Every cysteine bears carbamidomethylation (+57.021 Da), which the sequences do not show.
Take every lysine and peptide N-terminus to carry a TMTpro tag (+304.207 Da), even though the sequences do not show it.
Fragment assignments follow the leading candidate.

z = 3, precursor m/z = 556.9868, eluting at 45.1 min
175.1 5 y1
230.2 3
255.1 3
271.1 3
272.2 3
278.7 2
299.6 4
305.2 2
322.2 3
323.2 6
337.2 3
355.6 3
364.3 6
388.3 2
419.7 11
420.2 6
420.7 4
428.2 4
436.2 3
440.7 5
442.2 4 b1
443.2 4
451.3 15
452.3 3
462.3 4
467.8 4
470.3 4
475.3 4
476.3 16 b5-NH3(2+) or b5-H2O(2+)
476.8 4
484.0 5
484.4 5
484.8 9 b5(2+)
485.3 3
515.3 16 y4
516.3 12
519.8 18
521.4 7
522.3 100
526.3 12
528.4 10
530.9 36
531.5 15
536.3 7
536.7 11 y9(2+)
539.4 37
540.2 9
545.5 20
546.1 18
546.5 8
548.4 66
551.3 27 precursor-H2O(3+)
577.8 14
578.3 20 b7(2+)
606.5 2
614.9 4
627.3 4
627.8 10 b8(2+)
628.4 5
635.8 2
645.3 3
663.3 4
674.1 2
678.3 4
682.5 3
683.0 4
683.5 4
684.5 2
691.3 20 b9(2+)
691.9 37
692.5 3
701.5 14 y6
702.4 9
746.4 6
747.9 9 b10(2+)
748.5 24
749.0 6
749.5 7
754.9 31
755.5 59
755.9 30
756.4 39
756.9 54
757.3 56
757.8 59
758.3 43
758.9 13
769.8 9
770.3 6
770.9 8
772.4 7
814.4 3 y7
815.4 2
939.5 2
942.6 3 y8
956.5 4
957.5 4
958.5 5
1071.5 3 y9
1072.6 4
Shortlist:
1. HREQLGEVQLR, 90%
Formula: C65[13C]7H122N22[15N]2O21 | Monoisotopic mass: 1667.9392 Da | Intensity explained: 13% | Cleavages seen: 9 of 10 | Taxon: Streptomyces formicae | Precursor neutral mass: 1667.939 Da | Order not shown by the fragments: G6-E7

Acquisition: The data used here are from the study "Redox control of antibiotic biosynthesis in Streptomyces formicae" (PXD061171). Organism of origin: Streptomyces formicae. Proteins were subjected to digestion with trypsin. The measurements used Orbitrap Eclipse as the mass spectrometer and CID for fragmentation. Fragments were measured at unit resolution, so match them within 0.5 m/z.